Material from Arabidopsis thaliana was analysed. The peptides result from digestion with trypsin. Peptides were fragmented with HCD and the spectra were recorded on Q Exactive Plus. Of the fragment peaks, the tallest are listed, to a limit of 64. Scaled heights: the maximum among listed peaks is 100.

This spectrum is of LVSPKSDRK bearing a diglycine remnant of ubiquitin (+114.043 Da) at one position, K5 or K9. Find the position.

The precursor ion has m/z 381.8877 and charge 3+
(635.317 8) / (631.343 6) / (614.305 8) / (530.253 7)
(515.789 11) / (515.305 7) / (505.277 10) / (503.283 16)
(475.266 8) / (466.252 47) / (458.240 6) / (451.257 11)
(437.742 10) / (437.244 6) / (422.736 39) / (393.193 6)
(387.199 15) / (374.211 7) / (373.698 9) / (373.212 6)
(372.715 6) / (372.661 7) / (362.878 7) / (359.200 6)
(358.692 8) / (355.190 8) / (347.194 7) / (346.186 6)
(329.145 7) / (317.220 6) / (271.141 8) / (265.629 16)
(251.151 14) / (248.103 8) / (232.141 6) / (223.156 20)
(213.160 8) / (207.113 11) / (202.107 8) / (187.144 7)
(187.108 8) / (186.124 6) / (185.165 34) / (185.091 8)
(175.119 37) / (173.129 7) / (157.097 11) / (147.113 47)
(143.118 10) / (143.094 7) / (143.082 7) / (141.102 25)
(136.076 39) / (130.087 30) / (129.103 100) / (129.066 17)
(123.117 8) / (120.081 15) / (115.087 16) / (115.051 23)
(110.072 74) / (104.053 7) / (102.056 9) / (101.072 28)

K5, not K9, is consistent with y1 at 147.113 and y4 at 505.277. K5 bears the modification, and the peptide is LVSPK[GG]SDRK.

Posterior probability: 0.99
Matched peaks: 129.10: y1-H2O | 130.09: y1-NH3 | 147.11: y1 | 185.17: a2 | 213.16: b2 | 374.21: y5++ | 422.74: y6++ | 466.25: y7++ | 505.28: y4 | 515.79: y8++